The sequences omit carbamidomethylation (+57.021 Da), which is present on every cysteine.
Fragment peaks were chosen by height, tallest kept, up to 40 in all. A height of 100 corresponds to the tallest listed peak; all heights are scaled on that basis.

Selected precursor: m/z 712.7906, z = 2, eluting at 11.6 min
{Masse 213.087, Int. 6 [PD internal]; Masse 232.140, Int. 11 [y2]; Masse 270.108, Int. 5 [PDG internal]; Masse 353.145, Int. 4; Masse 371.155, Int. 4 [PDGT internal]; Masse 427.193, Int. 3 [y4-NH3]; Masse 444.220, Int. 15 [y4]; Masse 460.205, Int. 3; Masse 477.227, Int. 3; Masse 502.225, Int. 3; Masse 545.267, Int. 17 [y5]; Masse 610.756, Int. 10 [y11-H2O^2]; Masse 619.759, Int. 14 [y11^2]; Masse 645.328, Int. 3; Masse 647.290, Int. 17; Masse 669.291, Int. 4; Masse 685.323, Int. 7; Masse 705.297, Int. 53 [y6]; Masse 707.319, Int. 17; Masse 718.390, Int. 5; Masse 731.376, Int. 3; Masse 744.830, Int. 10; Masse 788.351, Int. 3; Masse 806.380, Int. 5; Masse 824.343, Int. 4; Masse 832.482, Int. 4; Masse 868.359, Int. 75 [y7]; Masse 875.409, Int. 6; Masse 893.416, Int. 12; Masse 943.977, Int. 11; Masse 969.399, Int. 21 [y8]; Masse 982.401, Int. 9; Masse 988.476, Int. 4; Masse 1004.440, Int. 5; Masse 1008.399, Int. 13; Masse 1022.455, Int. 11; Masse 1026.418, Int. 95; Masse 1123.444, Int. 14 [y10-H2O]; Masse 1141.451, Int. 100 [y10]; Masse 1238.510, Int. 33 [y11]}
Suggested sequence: DAPDGTYCTPDGR
How sure: 99%
Modified residues: only the fixed ones | Theoretical neutral mass: 1423.5674 Da | Precursor error: -0.5 ppm | Matched intensity: 59% | Backbone bonds with an ion: 8 of 12 | Neutral mass: 1423.567 Da | Order not shown by the fragments: D1-A2, D4-G5, P10-D11, G12-R13

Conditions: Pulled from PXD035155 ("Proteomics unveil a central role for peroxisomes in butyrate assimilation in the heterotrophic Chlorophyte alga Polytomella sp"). The analysed material came from Polytomella sp. SAG 198.80. Experimental condition: strain: SAG 198.80; material: cells; medium: HBP medium with butyrate (1 gC/L); time: exponential growth phase. The proteins underwent trypsin digestion. The experiment used Q Exactive HF as its mass spectrometer.